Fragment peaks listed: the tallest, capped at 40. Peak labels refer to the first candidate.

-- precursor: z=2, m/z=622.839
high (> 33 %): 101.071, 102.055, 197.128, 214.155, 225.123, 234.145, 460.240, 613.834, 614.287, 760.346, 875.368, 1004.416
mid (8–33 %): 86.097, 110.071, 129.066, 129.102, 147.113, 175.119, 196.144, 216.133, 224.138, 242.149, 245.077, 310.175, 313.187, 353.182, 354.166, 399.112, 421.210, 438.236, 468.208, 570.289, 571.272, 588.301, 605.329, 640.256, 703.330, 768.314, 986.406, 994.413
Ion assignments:
mz,ion
102.055,immonium E
613.834,precursor-H2O^2+
101.071,a1
175.119,y1
86.097,immonium L/I
353.182,b3-NH3
438.236,y7^2+
Best hit: QQLTNTEVRR, about even; QLQTNTEVRR, less likely
Two adjacent residues could be the other way round.
Measured neutral mass: 1243.663 Da

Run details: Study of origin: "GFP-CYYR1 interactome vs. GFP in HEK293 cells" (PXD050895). The biological material was derived from Homo sapiens. Recorded for this sample: strain: HEK293; material: cell lysate; extract: GFP-Trap affinity pull-down. Protease for the digest: trypsin. Peptides were fragmented with HCD and the spectra were recorded on Q Exactive HF-X.